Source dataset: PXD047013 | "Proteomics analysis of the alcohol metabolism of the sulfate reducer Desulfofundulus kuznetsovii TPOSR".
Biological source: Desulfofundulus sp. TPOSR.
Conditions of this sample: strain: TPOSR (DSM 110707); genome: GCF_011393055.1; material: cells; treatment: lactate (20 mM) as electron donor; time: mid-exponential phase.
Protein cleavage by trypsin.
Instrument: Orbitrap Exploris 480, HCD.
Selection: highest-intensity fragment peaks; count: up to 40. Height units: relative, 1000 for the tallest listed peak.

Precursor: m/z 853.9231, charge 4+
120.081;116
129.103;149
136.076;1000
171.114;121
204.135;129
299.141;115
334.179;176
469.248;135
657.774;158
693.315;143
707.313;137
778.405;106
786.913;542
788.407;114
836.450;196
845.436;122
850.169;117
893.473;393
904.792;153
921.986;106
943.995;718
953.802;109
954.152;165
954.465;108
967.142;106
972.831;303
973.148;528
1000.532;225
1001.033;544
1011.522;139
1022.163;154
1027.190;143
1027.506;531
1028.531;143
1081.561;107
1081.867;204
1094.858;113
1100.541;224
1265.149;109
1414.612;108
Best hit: IGYYGFGQYENVITNVMLERLAASNGPTQGK, carrying a sodium ion in place of a proton (+21.982 Da) at an undetermined site (40%)
Peak labels: 120.081 (imm(F)), 129.103 (y1-H2O), 136.076 (imm(Y)), 171.114 (b2), 204.135 (y2), 334.179 (b3), 778.405 (y15-NH3²⁺), 786.913 (y15²⁺), 788.407 (y8), 836.450 (y16²⁺), 893.473 (y17²⁺), 904.792 (y25³⁺), 943.995 (y18²⁺), 953.802 (y26³⁺), 972.831 (y27³⁺), 1000.532 (y19²⁺), 1027.190 (y28³⁺), 1100.541 (y30³⁺)